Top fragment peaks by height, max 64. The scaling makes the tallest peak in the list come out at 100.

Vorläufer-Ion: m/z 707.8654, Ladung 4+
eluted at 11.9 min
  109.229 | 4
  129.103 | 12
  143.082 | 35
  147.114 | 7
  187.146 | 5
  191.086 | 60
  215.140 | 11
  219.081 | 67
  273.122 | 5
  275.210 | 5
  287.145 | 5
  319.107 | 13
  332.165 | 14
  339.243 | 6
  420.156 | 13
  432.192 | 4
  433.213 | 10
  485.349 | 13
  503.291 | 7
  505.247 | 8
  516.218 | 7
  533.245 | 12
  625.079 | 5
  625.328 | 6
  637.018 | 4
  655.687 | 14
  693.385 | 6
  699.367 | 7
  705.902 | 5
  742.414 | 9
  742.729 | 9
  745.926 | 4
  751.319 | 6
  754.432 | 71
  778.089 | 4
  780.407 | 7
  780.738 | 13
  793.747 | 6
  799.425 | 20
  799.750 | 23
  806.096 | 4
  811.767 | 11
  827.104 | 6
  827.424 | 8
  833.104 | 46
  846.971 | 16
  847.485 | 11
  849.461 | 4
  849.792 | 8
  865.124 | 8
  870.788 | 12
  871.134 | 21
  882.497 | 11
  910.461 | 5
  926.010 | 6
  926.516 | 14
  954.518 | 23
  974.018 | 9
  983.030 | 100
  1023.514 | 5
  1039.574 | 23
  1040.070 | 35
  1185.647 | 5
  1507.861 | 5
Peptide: SMITGNM[+15.9949]IGGSAGQPPKKDEAAGEPLKK
Reliability: almost certain
Calculated monoisotopic mass: 2827.4208 Da
Share of listed intensity explained: 78%
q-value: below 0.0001
Precursor neutral mass: 2827.432 Da
Residues the ladder does not order: S1-M2, N6-M7, G13-Q14, P16-K17, K18-E24, P25-L26
Interpreted peaks: 147.114 is y1 | 275.210 is y2 | 485.349 is y4 | 1185.647 is y11 | 705.902 is y13++ | 1507.861 is y14 | 754.432 is y14++ | 503.291 is y14+++ | 846.971 is y16++ | 882.497 is y17++ | 926.010 is y18++ | 954.518 is y19++ | 983.030 is y20++ | 655.687 is y20+++ | 1039.574 is y21++ | 693.385 is y21+++ | 780.407 is y23+++ | 799.425 is y24+++ | 833.104 is y25+++ | 625.079 is y25++++ | 870.788 is y26+++ | 219.081 is b2 | 332.165 is b3 | 433.213 is b4 | 751.319 is b7 | 129.103 is y1-H2O | 745.926 is y14-NH3++ | 974.018 is y20-H2O++ | 191.086 is a2 | 143.082 is AA internal | 187.146 is IT-CO internal | 215.140 is IT internal | 273.122 is TGN internal | 319.107 is GNM[+15.9949] internal | 339.243 is PLK internal | 420.156 is TGNM[+15.9949] internal | 432.192 is GNM[+15.9949]I internal | 625.328 is y25++++ iso1 | 780.738 is y23+++ iso1 | 1040.070 is y21++ iso1

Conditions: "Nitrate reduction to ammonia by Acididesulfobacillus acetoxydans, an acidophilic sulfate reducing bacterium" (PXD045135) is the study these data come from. Sampled organism(s): Acididesulfobacillus acetoxydans. Digestion of the proteins employed trypsin. Acquisition details: instrument Orbitrap Exploris 480, fragmentation HCD.